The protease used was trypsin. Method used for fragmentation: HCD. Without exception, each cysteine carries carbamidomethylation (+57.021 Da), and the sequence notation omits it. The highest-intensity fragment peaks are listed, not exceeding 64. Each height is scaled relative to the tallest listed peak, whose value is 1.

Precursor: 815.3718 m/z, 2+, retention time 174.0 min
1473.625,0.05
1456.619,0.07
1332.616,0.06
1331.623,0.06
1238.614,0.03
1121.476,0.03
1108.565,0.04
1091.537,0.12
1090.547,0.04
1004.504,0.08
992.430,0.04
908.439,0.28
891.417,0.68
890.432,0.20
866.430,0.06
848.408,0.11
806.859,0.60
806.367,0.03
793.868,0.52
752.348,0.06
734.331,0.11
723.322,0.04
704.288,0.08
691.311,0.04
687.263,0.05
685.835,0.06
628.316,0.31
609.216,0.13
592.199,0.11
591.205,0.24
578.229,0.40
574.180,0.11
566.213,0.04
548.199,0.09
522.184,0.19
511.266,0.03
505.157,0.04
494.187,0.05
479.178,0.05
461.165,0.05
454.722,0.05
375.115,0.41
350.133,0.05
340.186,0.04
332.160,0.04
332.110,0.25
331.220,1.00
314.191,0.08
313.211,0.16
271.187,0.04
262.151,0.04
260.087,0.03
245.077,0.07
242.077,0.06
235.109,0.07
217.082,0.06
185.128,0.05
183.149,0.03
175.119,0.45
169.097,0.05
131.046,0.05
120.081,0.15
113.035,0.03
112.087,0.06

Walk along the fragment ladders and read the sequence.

The precursor m/z of 815.3718 at charge 2+ translates to a neutral mass of 1628.729 Da.

y ions, from the C-terminus, starting at water plus a proton (19.018):
y1 175.119: +156.101 = R
y2 331.220: +156.101 = R
y(n) 908.439: +577.219 = a gap of unknown composition
y(n) 1108.565: +200.126 = a gap (could be L/I + S, or T + V, in either order)
Last y ion to MH+: 521.17 = a gap of unknown composition

b ladder, starting at 1.007 for a proton, read from the N-terminus:
b1 131.046: +130.039 = S with the terminal +43.01
b2 260.087: +129.041 = E
b3 375.115: +115.028 = D
b4 522.184: +147.069 = F
b5 609.216: +87.032 = S

The complement of y 908.439 lies 113.09 from b 609.216: L/I

That gives [Carbamyl]-SEDFSL[gap 577.219]RR; these steps do not settle the rest. Each L may be isoleucine.

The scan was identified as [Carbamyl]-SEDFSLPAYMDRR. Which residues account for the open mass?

577.219: PAYMD, 577.221 by calculation
The peptide's calculated mass is 1628.725 Da.

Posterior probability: 99%
Matched peaks: 175.12 (y1+), 331.22 (y2+), 908.44 (y7+), 454.72 (y7++), 511.27 (y8++), 1108.57 (y9+), 628.32 (y10++), 685.84 (y11++), 131.05 (b1+), 260.09 (b2+), 375.12 (b3+), 522.18 (b4+), 609.22 (b5+), 313.21 (y2-H2O+), 314.19 (y2-NH3+), 723.32 (y5-NH3+), 890.43 (y7-H2O+), 891.42 (y7-NH3+), 1004.50 (y8-NH3+), 1090.55 (y9-H2O+), 1091.54 (y9-NH3+), 242.08 (b2-H2O+), 591.21 (b5-H2O+), 704.29 (b6-H2O+), 494.19 (a4+), 806.37 (p-H2O++), 806.86 (p-NH3++), 169.10 (int. PA), 217.08 (int. ED-CO), 235.11 (int. FS), 245.08 (int. ED), 332.16 (int. PAY), 350.13 (int. DFS), 479.18 (int. EDFS), 578.23 (int. PAYMD), 734.33 (int. PAYMDR), 112.09 (Imm-R-NH3), 120.08 (Imm-F)